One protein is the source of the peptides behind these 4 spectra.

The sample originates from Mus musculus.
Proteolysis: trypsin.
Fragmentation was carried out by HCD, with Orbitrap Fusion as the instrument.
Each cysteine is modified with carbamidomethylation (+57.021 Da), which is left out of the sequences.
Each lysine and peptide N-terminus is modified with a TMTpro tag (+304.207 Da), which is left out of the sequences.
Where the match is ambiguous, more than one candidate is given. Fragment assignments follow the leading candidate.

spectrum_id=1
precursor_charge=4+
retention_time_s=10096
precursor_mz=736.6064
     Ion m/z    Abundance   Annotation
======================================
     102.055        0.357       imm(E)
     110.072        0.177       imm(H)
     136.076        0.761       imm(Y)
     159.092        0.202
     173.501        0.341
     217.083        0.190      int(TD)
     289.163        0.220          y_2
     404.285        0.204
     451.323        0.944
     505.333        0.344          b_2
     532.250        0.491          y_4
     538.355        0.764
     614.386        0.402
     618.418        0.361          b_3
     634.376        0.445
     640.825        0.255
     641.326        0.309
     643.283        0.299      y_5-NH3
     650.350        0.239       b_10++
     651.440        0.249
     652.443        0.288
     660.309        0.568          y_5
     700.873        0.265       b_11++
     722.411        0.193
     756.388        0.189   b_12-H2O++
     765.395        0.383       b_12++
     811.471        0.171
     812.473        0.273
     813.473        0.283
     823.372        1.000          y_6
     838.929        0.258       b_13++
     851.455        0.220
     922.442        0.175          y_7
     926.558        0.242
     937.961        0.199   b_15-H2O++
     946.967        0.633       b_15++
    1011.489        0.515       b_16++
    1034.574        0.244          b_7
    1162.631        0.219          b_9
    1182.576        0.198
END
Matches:
  SLLTEADAGHTEFTDEVYQNENR 99%

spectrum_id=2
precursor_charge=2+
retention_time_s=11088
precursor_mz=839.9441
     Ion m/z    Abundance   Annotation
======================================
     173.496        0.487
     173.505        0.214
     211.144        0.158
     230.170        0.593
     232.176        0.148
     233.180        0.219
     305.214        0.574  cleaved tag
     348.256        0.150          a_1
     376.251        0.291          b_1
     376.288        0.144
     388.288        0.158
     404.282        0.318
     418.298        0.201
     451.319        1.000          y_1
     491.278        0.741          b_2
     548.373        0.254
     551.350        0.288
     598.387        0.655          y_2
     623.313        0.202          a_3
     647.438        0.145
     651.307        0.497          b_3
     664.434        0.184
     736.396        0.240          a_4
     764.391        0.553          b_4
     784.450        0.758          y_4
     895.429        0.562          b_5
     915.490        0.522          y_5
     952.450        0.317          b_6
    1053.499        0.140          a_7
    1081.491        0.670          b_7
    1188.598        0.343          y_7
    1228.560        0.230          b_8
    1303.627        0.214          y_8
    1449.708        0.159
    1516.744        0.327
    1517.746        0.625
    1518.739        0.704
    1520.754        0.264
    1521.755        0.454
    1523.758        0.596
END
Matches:
  ADCLMGEFK 99%

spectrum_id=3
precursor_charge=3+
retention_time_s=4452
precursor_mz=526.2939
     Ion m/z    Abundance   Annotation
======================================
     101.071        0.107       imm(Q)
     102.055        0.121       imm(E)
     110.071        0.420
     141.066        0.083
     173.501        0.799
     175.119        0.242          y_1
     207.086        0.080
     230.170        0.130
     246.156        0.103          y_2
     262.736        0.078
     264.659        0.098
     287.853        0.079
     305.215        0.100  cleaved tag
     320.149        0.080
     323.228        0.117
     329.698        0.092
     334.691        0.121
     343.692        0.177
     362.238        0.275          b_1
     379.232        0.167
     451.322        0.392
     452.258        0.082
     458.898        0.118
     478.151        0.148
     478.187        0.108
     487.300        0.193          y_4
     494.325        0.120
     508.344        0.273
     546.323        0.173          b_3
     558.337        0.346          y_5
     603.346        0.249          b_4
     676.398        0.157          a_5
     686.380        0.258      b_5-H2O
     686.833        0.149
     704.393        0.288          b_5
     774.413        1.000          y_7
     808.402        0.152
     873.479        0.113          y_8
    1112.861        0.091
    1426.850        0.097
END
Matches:
  GPSGTVSEAQLAR 99%

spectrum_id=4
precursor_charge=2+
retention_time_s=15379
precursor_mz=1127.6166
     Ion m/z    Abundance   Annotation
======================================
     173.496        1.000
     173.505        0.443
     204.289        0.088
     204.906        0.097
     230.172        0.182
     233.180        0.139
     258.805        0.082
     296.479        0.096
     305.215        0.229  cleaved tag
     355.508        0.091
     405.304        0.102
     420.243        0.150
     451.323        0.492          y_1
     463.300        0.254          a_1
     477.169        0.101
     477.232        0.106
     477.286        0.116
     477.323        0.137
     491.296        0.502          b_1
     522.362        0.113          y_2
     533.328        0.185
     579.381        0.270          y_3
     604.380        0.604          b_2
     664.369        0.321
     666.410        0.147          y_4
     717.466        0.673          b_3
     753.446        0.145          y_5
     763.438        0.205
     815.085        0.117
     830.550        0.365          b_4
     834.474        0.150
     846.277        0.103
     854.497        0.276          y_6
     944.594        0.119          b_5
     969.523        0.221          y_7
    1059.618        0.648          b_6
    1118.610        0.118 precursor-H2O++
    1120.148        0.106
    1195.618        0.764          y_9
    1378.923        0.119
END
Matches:
  WLLLNDPEDTSSGAK 99%

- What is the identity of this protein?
  Myoferlin (Myof, Q69ZN7).